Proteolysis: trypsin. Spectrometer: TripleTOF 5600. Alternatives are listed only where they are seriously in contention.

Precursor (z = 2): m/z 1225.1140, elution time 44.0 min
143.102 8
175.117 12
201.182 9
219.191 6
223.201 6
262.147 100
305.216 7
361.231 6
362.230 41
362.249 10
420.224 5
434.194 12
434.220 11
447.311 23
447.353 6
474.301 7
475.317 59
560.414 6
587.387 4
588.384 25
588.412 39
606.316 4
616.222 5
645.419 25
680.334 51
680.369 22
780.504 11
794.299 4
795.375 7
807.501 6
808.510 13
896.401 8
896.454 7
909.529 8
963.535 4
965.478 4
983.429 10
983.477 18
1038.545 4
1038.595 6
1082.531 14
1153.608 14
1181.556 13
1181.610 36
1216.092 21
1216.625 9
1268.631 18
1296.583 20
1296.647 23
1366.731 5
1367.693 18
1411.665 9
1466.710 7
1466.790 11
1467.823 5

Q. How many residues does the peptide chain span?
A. The peptide is 20 residues long.

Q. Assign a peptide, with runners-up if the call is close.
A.
#1 [+304.2054]-GILGYTEDDVVSTDFVGDSR | 99%

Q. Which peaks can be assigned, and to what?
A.
175.117 y1
262.147 y2
362.230 b1
434.194 y4
475.317 b2
560.414 a3
588.412 b3
645.419 b4
680.334 y6
795.375 y7
896.401 y8
909.529 b6
983.429 y9
1038.595 b7
1082.531 y10
1153.608 b8
1181.556 y11
1216.092 p-H2O 2+
1268.631 b9
1296.583 y12
1367.693 b10
1466.790 b11

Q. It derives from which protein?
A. Glyceraldehyde-3-phosphate dehydrogenase (Ahy_B08g088981, A0A444XWG6), residues 274 to 293 (other genes whose proteins hold it: 2).

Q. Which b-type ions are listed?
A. b1, b2, b3, b4, b6, b7, b8, b9, b10 and b11.

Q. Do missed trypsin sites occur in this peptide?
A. No, none.